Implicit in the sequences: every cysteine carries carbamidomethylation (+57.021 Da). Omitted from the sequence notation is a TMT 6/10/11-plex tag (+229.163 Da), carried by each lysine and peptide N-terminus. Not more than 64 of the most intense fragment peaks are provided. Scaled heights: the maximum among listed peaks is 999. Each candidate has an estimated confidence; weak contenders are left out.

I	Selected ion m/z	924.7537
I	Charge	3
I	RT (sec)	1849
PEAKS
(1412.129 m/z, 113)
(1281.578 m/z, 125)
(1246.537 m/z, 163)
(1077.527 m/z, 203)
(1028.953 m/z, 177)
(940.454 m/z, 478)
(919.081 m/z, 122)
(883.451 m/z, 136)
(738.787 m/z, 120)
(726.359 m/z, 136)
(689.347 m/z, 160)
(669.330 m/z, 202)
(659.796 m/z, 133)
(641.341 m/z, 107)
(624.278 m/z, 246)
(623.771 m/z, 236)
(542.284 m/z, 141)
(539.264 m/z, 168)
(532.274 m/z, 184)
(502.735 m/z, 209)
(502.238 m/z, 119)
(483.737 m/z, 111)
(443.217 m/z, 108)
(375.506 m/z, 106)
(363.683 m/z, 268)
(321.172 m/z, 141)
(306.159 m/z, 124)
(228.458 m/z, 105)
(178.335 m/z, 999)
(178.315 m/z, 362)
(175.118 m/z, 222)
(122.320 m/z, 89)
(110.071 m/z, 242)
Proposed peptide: GMGGHGYGGAGDASSGFHGGHFVHMR 99%
Modified residues: only the fixed ones; Elemental formula: C116[13C]4H171N38[15N]O34S2; Calculated monoisotopic mass: 2771.2397 Da; Mass error: -0.1 ppm; Cleavages seen: 13 of 25; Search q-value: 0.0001; Source protein: Heterogeneous nuclear ribonucleoprotein H3 (HNRNPH3, P31942); Protein positions: 175-200; Organism: Homo sapiens; Neutral mass: 2771.239 Da; Order not shown by the fragments: G1-G4, Y7-G9, A10-D12, A13-F17, G20-H21
Annotation: 940.45: y8, 363.68: b6^2, 624.28: b12^2 iso1, 110.07: imm. H, 623.77: b12^2, 175.12: y1, 1077.53: y9, 669.33: b5, 532.27: b4, 539.26: y9^2, 1246.54: b12, 689.35: y5, 542.28: y4, 883.45: y7, 726.36: b6, 306.16: y2, 919.08: precursor-17^3, 502.24: b9^2, 443.22: y3, 641.34: a5

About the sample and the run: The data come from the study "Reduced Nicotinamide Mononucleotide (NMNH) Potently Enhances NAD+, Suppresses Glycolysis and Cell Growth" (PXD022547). The origin of the sample is Homo sapiens. Protease: trypsin. Fragmentation was carried out by HCD, with Orbitrap Fusion Lumos as the instrument.